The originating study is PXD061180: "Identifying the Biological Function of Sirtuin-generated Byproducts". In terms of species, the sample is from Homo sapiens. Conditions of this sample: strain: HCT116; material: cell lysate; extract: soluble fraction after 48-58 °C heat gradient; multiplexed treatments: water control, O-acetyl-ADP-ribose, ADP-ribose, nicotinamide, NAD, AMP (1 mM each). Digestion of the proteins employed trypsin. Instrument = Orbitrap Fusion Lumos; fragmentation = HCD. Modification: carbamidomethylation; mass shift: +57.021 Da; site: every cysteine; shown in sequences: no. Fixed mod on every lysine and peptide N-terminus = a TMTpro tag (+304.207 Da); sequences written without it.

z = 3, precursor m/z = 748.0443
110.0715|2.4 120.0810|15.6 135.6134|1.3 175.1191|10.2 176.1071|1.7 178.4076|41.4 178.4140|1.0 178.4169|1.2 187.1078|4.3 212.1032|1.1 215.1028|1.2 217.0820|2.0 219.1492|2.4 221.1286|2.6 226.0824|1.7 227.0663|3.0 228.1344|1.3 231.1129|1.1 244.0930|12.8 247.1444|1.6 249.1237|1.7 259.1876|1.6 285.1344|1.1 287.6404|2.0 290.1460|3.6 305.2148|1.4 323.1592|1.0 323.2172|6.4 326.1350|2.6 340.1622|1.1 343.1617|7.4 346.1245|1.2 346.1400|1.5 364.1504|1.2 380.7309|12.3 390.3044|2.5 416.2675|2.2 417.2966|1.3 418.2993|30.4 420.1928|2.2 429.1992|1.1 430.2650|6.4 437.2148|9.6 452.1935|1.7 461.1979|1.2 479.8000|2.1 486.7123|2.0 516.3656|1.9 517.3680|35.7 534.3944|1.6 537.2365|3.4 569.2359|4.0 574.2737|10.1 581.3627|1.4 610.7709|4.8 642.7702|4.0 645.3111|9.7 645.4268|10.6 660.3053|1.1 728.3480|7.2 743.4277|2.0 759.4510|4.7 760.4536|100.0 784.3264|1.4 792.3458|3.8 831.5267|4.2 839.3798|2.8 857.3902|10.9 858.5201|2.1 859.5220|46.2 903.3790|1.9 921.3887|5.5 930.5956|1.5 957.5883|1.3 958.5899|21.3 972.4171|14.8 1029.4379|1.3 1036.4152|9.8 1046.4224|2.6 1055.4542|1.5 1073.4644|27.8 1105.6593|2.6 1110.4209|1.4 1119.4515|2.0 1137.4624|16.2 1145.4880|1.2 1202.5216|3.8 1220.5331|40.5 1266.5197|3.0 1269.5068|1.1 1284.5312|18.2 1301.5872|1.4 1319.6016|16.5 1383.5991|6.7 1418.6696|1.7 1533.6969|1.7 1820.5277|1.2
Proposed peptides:
1. LVQDVVFTDEM[+15.9949]AHFDR (0.99)
PTMs: oxidation on M11
Calculated monoisotopic mass: 2241.1061 Da
Cleavages seen: 15 of 15
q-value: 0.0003
Neutral mass: 2241.111 Da
Cleavage: one end was not made by the enzyme
Order taken from the database: none
Annotated peaks: imm. H at 110.0715; imm. F at 120.0810; y1 at 175.1191; int(DV-28) at 187.1078; int(DV) at 215.1028; int(TD) at 217.0820; int(VF-28) at 219.1492; int(FT-28) at 221.1286; int(VQ) at 228.1344; int(FT-18) at 231.1129; int(QD) at 244.0930; int(VF) at 247.1444; int(FT) at 249.1237; int(HF) at 285.1344; y4^2 at 287.6404; y2 at 290.1460; cleaved tag at 305.2148; y5^2 at 323.1592; int(VQD) at 343.1617; int(TDE) at 346.1245; int(FTD-18) at 346.1400; int(FTD) at 364.1504; a1 at 390.3044; b1 at 418.2993; y3-17 at 420.1928; y7-64^2 at 429.1992; y3 at 437.2148; y7-18^2 at 452.1935; y7^2 at 461.1979; b2 at 517.3680; y9-64^2 at 537.2365; y9^2 at 569.2359; y4 at 574.2737; y10-64^2 at 610.7709; y10^2 at 642.7702; y5 at 645.3111; b3 at 645.4268; y6-64 at 728.3480; b4-17 at 743.4277; b4 at 760.4536; y6 at 792.3458; a5 at 831.5267; y7-64 at 857.3902; b5 at 859.5220; y7-18 at 903.3790; y7 at 921.3887; a6 at 930.5956; b6 at 958.5899; y8-64 at 972.4171; y8 at 1036.4152; y9-64 at 1073.4644; b7 at 1105.6593; y9-18 at 1119.4515; y9 at 1137.4624; y10-64 at 1220.5331; y10-18 at 1266.5197; y10 at 1284.5312; y11-64 at 1319.6016; y11 at 1383.5991; y12-64 at 1418.6696; y13-64 at 1533.6969